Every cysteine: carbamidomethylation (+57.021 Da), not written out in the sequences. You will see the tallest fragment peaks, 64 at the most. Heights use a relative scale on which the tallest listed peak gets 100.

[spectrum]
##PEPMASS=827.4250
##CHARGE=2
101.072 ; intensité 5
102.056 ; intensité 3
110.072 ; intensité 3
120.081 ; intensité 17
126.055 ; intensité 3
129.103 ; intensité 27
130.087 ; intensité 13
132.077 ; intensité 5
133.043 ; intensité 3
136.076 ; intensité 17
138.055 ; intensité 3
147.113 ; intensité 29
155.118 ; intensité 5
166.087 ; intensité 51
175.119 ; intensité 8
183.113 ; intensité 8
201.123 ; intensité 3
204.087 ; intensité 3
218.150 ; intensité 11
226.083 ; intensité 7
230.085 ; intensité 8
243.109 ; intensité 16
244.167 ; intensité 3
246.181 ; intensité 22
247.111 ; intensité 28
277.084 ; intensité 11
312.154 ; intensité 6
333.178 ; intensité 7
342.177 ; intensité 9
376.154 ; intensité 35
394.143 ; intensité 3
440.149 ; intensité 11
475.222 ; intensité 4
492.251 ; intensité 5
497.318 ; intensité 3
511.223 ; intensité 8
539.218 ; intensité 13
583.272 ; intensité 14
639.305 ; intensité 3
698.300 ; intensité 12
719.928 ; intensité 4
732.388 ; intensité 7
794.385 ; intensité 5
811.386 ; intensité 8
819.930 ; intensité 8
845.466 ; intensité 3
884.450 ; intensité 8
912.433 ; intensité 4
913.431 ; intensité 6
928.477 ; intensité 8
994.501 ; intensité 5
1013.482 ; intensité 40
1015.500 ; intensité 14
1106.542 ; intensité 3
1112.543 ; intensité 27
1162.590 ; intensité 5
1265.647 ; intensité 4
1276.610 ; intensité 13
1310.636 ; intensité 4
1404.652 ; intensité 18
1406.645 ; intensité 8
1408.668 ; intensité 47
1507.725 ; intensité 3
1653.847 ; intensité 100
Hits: {"RLVQGPNSYFMDVK": 0.90}
Modified residues: none
Elemental formula: C74H116N20O21S
Monoisotopic mass: 1652.8345 Da
Precursor mass error: +0.6 ppm
Backbone bonds with an ion: 5 of 13
Protein match: 40S ribosomal protein S27, putative (Tb11.01.1475, Q383V7)
Precursor neutral mass: 1652.835 Da
Peak annotations: y1 (147.11), y2 (246.18), y4 (492.25), y5 (639.31), b4 (497.32), b10 (1162.59), b12 (1408.67), b13 (1507.73), y1-H2O (129.10), y1-NH3 (130.09), y4-NH3 (475.22), b11-NH3 (1276.61), p (1653.85), internal FMD (394.14), immonium Q (101.07), immonium F (120.08), immonium Y (136.08)

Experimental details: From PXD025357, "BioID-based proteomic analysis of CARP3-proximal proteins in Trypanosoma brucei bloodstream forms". Taxonomy: Trypanosoma brucei. BioID streptavidin enrichment; short SDS-PAGE single band, reduction, alkylation, in-gel trypsin digest; nanoLC C18 108 min gradient on Q Exactive, positive mode, top-12 data-dependent HCD. The sample: material: cells; time: bloodstream form. Proteins were proteolysed with trypsin. The spectra were recorded on Q Exactive. Fragment m/z values are singly charged equivalents where a charge could be assigned, and as recorded otherwise.